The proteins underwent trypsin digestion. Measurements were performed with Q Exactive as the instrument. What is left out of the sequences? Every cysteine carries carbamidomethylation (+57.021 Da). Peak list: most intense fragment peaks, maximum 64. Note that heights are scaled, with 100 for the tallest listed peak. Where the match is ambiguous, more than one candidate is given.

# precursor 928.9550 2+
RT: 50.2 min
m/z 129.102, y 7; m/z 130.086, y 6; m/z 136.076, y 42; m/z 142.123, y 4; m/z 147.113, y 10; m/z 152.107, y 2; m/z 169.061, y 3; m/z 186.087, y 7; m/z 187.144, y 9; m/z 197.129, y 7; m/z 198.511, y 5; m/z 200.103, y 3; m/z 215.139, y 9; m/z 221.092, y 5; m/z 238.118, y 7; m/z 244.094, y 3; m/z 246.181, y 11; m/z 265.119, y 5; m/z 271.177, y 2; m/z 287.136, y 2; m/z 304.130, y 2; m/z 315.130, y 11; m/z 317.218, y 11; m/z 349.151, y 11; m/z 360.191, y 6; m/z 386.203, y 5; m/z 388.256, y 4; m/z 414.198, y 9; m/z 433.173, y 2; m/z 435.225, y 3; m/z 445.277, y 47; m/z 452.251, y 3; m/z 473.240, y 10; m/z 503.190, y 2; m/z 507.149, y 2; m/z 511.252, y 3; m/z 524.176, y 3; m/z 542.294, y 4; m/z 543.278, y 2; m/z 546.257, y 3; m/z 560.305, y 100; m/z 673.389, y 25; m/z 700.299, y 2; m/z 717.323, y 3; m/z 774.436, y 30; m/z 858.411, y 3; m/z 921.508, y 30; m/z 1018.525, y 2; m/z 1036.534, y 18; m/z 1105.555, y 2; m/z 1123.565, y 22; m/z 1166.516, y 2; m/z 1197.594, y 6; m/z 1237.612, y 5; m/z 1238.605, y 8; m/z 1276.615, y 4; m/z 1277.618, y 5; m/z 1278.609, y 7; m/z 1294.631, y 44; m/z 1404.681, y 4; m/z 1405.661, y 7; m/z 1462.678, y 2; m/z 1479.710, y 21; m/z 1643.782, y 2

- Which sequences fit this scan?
  LTYGQGNSDFTIN[Deamidated]GAAVK
Estimated confidence: almost certain, 99%

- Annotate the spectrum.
  - 129.102: y1-H2O+
- 130.086: y1-NH3+
- 136.076: Y immonium
- 147.113: y1+
- 186.087: int. GQ
- 187.144: a2+
- 197.129: b2-H2O+
- 200.103: int. GAA
- 215.139: b2+
- 221.092: int. YG
- 244.094: int. N[Deamidated]GA
- 246.181: y2+
- 265.119: int. TY
- 315.130: int. N[Deamidated]GAA
- 317.218: y3+
- 349.151: int. YGQ
- 360.191: b3-H2O+
- 388.256: y4+
- 435.225: b4+
- 445.277: y5+
- 452.251: y9-H2O++
- 543.278: y6-NH3+
- 546.257: b5-NH3+
- 560.305: y6+
- 673.389: y7+
- 717.323: b7-NH3+
- 774.436: y8+
- 921.508: y9+
- 1018.525: y10-H2O+
- 1036.534: y10+
- 1105.555: y11-H2O+
- 1123.565: y11+
- 1166.516: b11-H2O+
- 1237.612: y12+
- 1238.605: y12+ isotope
- 1276.615: y13-H2O+
- 1277.618: y13-H2O+ isotope
- 1294.631: y13+
- 1404.681: y14-H2O+
- 1405.661: y14-NH3+
- 1462.678: y15-NH3+
- 1479.710: y15+

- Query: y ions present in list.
  y1, y2, y3, y4, y5, y6, y7, y8, y9, y10, y11, y12, y13 and y15.

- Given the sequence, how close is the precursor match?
  Calculated m/z 928.9549 implies an error of +0.1 ppm.